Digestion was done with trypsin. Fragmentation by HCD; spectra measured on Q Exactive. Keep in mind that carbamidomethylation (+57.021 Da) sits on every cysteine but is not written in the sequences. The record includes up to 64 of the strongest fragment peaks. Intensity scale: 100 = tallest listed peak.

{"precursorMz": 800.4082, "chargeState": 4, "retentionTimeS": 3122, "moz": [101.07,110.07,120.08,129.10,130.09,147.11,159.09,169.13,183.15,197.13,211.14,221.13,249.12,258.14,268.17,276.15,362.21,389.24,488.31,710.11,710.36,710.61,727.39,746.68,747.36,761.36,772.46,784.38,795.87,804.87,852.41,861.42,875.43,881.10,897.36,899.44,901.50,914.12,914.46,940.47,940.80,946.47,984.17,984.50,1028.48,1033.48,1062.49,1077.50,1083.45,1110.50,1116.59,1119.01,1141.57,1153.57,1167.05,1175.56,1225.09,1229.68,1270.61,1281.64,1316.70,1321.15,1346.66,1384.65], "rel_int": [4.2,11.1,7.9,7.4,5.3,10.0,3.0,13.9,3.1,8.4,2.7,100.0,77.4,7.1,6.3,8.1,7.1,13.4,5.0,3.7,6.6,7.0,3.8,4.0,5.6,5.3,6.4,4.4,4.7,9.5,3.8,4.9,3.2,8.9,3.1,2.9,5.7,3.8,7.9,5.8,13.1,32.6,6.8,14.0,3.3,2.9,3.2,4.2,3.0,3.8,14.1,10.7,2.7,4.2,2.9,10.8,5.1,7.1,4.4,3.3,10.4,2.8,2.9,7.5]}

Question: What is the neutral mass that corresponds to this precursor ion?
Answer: Computed: 3197.604 Da. Method: (m/z − 1.00728) × 4.

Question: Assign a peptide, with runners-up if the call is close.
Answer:
* TFLPVALSCRDEIENHSLSQEGNLVLEK | 0.99

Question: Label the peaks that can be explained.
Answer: 221.13 (a2), 249.12 (b2), 946.47 (y25(3+)), 1116.59 (y10), 984.50 (y26(3+) 13C), 169.13 (internal PV-CO), 389.24 (y3), 110.07 (imm. H), 1316.70 (y12), 147.11 (y1), 881.10 (y23(3+)), 197.13 (internal PV), 276.15 (y2), 914.46 (y24(3+) 13C), 120.08 (imm. F), 129.10 (y1-H2O), 258.14 (y2-H2O), 1229.68 (y11), 362.21 (b3), 710.61 (y25(4+) 13C2), 984.17 (y26(3+)), 710.36 (y25(4+) 13C), 772.46 (y7), 268.17 (internal PVA), 901.50 (y8), 130.09 (y1-NH3), 488.31 (y4), 101.07 (imm. Q), 727.39 (y13(2+)), 914.12 (y24(3+)), 710.11 (y25(4+)), 183.15 (internal LP-CO), 1321.15 (y23(2+)), 211.14 (internal LP)